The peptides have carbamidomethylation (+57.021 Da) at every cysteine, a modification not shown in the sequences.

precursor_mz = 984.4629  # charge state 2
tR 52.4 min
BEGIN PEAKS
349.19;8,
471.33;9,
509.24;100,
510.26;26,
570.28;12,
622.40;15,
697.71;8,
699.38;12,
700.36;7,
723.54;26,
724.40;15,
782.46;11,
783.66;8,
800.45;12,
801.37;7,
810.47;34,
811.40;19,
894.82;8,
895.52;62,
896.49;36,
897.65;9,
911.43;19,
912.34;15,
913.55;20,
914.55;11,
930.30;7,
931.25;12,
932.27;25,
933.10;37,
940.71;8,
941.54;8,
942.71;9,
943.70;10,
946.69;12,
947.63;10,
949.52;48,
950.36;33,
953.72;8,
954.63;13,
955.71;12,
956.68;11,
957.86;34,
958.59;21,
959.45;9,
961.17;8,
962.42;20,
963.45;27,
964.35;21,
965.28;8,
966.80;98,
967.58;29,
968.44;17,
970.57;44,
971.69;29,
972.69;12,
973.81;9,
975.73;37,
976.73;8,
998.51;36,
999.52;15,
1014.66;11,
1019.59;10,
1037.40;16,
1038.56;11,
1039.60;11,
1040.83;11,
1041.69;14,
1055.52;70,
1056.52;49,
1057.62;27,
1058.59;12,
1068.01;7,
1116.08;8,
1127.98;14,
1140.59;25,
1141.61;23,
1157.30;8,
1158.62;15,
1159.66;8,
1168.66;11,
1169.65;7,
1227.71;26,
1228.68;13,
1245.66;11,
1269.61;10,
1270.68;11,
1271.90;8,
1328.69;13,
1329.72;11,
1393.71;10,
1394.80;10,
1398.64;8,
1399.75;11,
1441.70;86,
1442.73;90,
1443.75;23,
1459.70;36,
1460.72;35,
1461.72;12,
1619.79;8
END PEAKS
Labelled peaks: 349.19 -> y3, 471.33 -> b4, 509.24 -> y4, 510.26 -> y4 13C, 570.28 -> b5, 622.40 -> y5, 699.38 -> b6, 700.36 -> b6 13C, 723.54 -> y6, 724.40 -> y6 13C, 782.46 -> b7-H2O, 800.45 -> b7, 801.37 -> b7 13C, 810.47 -> y7, 811.40 -> y7 13C, 895.52 -> b8-H2O, 896.49 -> b8-H2O 13C, 911.43 -> y8, 913.55 -> b8, 914.55 -> b8 13C, 970.57 -> b9, 971.69 -> b9 13C, 975.73 -> parent-H2O(2+), 998.51 -> y9, 999.52 -> y9 13C, 1039.60 -> b10-H2O, 1055.52 -> y10, 1056.52 -> y10 13C, 1140.59 -> b11-H2O, 1158.62 -> b11, 1159.66 -> b11 13C, 1168.66 -> y11, 1169.65 -> y11 13C, 1227.71 -> b12-H2O, 1245.66 -> b12, 1269.61 -> y12, 1328.69 -> b13-H2O, 1398.64 -> y13, 1441.70 -> b14-H2O, 1442.73 -> b14-NH3, 1443.75 -> b14-NH3 13C, 1459.70 -> b14, 1460.72 -> b14 13C, 1619.79 -> b15
Match: [Carbamyl]-NLEAVETLGSTSTICSDK 0.85; other 0.15
PTMs: carbamylation on the N-terminus; Chemical formula: C79H134N22O34S; Error: -2.1 ppm; Bond coverage: 12 of 17; Observed mass: 1966.911 Da

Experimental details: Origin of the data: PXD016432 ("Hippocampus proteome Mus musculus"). organism=Mus musculus. Protein cleavage by trypsin. Instrument: Orbitrap Fusion ETD; fragmentation: CID. Fragments were measured at unit resolution, so match them within 0.5 m/z.